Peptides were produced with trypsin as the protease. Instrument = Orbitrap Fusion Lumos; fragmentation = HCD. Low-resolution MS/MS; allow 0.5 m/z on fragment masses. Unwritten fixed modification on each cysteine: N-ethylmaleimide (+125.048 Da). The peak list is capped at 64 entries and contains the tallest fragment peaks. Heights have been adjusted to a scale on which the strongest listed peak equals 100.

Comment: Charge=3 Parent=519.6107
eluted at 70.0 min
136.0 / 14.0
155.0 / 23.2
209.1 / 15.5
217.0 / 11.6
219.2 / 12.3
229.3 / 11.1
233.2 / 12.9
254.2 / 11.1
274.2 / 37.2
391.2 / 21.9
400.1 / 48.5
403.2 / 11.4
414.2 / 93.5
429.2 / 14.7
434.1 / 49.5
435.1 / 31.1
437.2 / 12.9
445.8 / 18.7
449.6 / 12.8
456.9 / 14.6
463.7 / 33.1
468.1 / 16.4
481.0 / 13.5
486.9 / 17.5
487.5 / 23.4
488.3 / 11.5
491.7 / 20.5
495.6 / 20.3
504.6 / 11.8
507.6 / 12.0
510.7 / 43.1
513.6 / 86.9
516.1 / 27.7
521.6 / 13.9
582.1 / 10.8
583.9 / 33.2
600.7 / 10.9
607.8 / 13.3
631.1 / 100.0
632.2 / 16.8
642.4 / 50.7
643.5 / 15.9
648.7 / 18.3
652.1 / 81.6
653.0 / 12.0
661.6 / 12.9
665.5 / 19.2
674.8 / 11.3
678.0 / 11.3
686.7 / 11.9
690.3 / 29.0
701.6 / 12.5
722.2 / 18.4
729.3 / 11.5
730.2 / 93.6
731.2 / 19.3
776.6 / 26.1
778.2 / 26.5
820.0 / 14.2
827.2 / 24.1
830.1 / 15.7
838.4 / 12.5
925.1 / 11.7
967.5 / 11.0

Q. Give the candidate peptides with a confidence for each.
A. PGVHALDHVDLEVR, probability 99%

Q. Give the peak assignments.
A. 155.0 -> b2; 254.2 -> b3; 274.2 -> y2; 391.2 -> b4; 403.2 -> y3; 414.2 -> b8^2; 434.1 -> y7^2; 463.7 -> b9^2; 491.7 -> y8^2; 513.6 -> parent-18^3; 516.1 -> y4; 583.9 -> y10^2; 631.1 -> y5; 632.2 -> y5 isotope; 642.4 -> b12^2; 652.1 -> y11^2; 690.3 -> b7; 730.2 -> y6 or y13^2; 827.2 -> b8

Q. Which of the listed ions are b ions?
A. b2, b3, b4, b7, b8, b9 and b12.

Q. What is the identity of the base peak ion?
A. m/z 631.1: y5, the last 5 residues (DLEVR), charge 1+.